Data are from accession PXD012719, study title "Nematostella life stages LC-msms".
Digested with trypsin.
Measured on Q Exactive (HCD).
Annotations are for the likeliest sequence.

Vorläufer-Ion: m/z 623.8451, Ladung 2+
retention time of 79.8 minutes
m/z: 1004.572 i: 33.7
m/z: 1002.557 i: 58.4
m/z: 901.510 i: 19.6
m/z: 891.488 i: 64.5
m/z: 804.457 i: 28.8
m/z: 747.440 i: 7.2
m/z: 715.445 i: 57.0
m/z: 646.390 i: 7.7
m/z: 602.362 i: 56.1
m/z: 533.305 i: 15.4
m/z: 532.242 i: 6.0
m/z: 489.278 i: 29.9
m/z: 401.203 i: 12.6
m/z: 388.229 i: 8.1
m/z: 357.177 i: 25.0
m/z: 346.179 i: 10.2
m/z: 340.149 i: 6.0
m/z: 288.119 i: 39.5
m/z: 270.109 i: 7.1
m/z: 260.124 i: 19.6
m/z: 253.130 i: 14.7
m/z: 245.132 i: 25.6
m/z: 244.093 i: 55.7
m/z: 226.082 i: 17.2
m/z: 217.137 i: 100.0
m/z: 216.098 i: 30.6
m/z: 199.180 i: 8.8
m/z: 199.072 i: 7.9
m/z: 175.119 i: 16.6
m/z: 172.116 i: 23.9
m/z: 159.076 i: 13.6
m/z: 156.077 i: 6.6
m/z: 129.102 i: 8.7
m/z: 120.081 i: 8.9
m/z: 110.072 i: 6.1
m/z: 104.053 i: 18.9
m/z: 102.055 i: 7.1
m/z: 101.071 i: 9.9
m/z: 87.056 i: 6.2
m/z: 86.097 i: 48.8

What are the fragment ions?
86.097 (Imm-L/I), 87.056 (Imm-N), 104.053 (Imm-M), 175.119 (y1), 216.098 (internal TN), 217.137 (a2), 245.132 (b2), 260.124 (internal TE[+57.0215]-CO), 270.109 (internal TE[+57.0215]-H2O), 288.119 (internal TE[+57.0215]), 346.179 (b3), 388.229 (y3), 401.203 (internal ITE[+57.0215]), 489.278 (y4), 532.242 (b4), 602.362 (y5), 715.445 (y6), 901.510 (y7), 1002.557 (y8)

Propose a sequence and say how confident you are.
MITE[+57.0215]IITNVR, probability 90%

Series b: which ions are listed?
b2, b3 and b4.

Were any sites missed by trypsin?
None present.